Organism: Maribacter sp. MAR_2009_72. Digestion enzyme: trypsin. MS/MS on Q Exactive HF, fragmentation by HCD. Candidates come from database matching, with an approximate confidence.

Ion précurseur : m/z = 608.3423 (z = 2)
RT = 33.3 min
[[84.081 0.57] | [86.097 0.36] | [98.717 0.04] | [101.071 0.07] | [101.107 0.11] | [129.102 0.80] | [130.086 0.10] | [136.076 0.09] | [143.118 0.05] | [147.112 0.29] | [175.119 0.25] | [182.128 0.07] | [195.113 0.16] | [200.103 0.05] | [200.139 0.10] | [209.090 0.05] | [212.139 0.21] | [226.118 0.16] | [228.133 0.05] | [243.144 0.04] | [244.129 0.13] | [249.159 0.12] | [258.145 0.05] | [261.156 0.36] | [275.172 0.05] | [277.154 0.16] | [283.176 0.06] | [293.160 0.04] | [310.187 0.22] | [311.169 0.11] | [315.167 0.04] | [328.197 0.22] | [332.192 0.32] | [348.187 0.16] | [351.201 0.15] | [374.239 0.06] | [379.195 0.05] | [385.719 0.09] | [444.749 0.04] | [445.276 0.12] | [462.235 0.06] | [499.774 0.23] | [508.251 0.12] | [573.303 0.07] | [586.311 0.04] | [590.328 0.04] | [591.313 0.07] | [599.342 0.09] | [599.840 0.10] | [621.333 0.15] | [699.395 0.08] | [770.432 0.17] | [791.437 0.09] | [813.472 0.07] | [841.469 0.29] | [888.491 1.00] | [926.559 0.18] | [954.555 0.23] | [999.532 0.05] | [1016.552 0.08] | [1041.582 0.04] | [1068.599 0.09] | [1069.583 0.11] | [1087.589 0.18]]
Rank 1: KAQPGIIFADR, probable
Chemical formula: C55H90N16O15
Monoisotopic mass: 1214.6772 Da
Precursor error: -5.8 ppm
Intensity explained: 45%
Order taken from the database: G5-I6, F8-D10
Interpreted peaks: 84.081 imm(K-NH3), 86.097 imm(L/I), 101.071 imm(Q), 101.107 a1, 175.119 y1, 182.128 b2-H2O, 200.139 b2, 310.187 b3-H2O, 311.169 y5 2+, 328.197 b3, 444.749 y8 2+, 445.276 internal IIFA, 499.774 y9-H2O 2+, 508.251 y4, 599.342 precursor-H2O 2+, 599.840 precursor-H2O 2+ M+1, 621.333 y5, 791.437 y7, 888.491 y8, 999.532 y9-NH3, 1016.552 y9, 1069.583 y10-H2O, 1087.589 y10